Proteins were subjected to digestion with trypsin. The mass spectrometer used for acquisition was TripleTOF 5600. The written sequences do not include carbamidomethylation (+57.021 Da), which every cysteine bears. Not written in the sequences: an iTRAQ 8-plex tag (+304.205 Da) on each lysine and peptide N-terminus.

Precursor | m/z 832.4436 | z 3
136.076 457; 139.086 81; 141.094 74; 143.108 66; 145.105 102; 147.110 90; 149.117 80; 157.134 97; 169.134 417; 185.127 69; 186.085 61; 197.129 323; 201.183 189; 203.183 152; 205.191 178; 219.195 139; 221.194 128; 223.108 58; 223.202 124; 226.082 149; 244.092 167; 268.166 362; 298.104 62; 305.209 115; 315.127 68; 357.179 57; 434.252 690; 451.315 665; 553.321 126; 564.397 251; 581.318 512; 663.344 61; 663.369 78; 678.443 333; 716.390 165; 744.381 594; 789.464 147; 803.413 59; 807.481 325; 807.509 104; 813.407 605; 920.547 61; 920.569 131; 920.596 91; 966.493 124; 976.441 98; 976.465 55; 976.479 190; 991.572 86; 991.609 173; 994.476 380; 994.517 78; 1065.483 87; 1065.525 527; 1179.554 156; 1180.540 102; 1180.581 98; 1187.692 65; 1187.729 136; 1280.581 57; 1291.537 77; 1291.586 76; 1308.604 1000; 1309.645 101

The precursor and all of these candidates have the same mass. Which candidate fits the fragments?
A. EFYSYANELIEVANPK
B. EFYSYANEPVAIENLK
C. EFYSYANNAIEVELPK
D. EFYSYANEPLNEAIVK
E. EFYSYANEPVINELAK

Option B. Tally of matched b and y ions: 9 for A, 14 for B, 7 for C, 9 for D and 10 for E.

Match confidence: 0.99
Peak assignments:
mz,ion
136.076,imm Y
157.134,internal-AI-CO
169.134,internal-PV-CO
185.127,internal-AI
186.085,internal-AN
197.129,internal-PV
226.082,internal-NE-H2O
244.092,internal-NE
268.166,internal-PVA
305.209,intact tag
315.127,internal-ANE
434.252,b1
451.315,y1
553.321,a2
564.397,y2
581.318,b2
678.443,y3
716.390,a3
744.381,b3
789.464,y4-H2O
807.481,y4
813.407,b4-H2O
920.569,y5
976.465,b5-H2O
991.609,y6
994.476,b5
1065.525,b6
1179.554,b7
1187.729,y8
1291.586,b8-NH3
1308.604,b8